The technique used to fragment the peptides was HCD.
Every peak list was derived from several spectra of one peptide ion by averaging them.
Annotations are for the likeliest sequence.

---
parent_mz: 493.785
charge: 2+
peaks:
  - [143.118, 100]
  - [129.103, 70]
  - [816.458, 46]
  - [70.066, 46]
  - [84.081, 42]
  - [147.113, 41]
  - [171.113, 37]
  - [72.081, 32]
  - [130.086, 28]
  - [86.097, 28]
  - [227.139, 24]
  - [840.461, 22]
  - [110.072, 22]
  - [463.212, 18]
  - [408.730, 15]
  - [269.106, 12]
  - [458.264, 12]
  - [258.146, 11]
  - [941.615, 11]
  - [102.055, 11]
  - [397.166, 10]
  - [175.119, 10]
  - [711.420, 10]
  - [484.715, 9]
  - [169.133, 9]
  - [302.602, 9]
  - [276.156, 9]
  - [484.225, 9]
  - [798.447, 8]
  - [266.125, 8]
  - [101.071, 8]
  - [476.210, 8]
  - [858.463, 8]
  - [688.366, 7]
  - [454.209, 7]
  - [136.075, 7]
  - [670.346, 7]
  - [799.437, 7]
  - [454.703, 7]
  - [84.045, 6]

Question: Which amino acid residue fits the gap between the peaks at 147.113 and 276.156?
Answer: The gap comes to 129.043. The residue that fits is glutamate (E), residue mass 129.043.

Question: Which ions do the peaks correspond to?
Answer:
- a2, 143.118
- y1-H2O, 129.103
- y7, 816.458
- imm K-NH3, 84.081
- y1, 147.113
- b2, 171.113
- imm V, 72.081
- y1-NH3, 130.086
- imm L/I, 86.097
- b8, 840.461
- y7^2, 408.730
- y8^2, 458.264
- y2-H2O, 258.146
- imm E, 102.055
- b7, 711.420
- y2, 276.156
- y7-H2O, 798.447
- y7-NH3, 799.437
- imm E-H2O, 84.045

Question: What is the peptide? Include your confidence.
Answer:
1. AVAERALEK 99%